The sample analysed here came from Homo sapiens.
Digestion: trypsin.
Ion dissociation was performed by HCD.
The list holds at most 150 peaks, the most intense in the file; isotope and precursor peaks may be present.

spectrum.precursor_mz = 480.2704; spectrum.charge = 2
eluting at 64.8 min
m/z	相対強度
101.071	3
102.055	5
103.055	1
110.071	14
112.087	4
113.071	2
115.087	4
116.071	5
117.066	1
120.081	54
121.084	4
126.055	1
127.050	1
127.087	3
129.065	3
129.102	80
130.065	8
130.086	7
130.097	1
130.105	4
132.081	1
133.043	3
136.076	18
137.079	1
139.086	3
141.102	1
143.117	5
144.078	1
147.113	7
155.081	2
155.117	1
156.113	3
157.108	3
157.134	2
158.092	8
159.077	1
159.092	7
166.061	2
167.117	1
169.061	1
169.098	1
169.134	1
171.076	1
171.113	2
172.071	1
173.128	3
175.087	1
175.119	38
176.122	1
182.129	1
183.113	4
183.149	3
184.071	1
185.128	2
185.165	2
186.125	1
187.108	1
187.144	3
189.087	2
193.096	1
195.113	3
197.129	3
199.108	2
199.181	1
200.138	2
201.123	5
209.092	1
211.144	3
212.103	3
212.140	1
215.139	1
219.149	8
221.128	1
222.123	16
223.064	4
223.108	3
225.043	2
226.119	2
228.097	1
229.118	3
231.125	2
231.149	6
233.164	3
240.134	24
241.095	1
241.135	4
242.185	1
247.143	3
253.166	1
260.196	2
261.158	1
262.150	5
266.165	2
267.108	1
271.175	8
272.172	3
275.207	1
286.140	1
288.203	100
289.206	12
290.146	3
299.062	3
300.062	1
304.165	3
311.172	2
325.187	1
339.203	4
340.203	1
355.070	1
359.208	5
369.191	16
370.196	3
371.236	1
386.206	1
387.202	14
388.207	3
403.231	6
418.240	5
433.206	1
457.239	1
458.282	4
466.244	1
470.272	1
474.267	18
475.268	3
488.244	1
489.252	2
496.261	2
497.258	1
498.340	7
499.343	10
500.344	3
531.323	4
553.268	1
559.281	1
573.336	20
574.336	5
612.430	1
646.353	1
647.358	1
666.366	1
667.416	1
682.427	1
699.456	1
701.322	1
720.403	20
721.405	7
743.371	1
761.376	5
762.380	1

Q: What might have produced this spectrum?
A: [Gln->pyro-Glu]-QKFVADLR - 0.99

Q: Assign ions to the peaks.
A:
- 175.119: y(1) +R
- 288.203: y(2) +L
- 403.231: y(3) +D
- 474.267: y(4) +A
- 573.336: y(5) +V
- 720.403: y(6) +F
- 240.134: b(2) +[Gln->pyro-Glu]-QK
- 387.202: b(3) +F
- 157.108: y(1)-H2O
- 158.092: y(1)-NH3
- 271.175: y(2)-NH3
- 386.206: y(3)-NH3
- 457.239: y(4)-NH3
- 222.123: b(2)-H2O
- 223.108: b(2)-NH3
- 369.191: b(3)-H2O
- 212.140: a(2)
- 359.208: a(3)
- 143.117: internal VA-CO
- 171.113: internal VA
- 201.123: internal DL-CO
- 219.149: internal FV-CO
- 229.118: internal DL
- 247.143: internal FV
- 286.140: internal VAD
- 433.206: internal FVAD
- 101.071: imm(Q)
- 112.087: imm(R-NH3)
- 120.081: imm(F)
- 121.084: imm(F) isotope
- 176.122: y(1) isotope
- 241.135: b(2) isotope
- 289.206: y(2) isotope
- 370.196: b(3)-H2O isotope
- 388.207: b(3) isotope
- 475.268: y(4) isotope
- 574.336: y(5) isotope
- 721.405: y(6) isotope

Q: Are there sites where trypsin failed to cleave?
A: Cleavage did not occur after K2; the total is 1.

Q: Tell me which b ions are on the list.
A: b2 and b3.